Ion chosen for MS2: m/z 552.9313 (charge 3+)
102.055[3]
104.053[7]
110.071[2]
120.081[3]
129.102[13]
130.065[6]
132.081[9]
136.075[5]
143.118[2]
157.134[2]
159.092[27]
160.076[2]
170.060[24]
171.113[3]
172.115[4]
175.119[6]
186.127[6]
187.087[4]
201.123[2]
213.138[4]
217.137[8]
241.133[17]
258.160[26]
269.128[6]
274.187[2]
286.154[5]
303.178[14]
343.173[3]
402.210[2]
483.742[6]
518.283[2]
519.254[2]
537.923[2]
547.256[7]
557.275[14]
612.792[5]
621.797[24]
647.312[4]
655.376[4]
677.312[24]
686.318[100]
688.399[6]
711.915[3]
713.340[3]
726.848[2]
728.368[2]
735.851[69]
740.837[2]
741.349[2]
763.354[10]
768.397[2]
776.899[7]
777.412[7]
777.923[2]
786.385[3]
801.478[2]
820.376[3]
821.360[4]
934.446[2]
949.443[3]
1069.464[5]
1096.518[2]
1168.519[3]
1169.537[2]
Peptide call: WVEEFYRQSEQR (very strong, 99%)
PTMs: none | Calculated monoisotopic mass: 1655.7692 Da | Intensity explained: 64% | Backbone bonds with an ion: 10 of 11 | Species: Akkermansia muciniphila | Neutral mass: 1655.772 Da | Order taken from the database: S9-E10
Ion assignments:
y10++: 686.32
y11++: 735.85
Imm-W: 159.09
a2: 258.16
y9++: 621.80
y10-H2O++: 677.31
y2: 303.18
y8++: 557.28
precursor-NH3+++: 547.26
y1: 175.12
y7++: 483.74
y9-H2O++: 612.79
b2: 286.15
Imm-Y: 136.08
y5: 647.31
y7-NH3: 949.44
y6-NH3: 786.39
Imm-F: 120.08
Imm-E: 102.06
y6++: 402.21
y4: 519.25
y8-NH3: 1096.52
y11-H2O++: 726.85

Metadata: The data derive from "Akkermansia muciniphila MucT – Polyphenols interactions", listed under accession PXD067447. The sample analysed here came from Akkermansia muciniphila ATCC BAA-835. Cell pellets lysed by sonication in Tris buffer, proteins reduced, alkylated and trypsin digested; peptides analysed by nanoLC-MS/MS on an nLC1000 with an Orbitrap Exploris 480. Conditions of this sample: strain: MucT (ATCC BAA-835); material: cells; medium: basal medium; treatment: vehicle control; time: 12 h. Protease for the digest: trypsin. The instrument in this experiment was Orbitrap Exploris 480; ions were fragmented by HCD.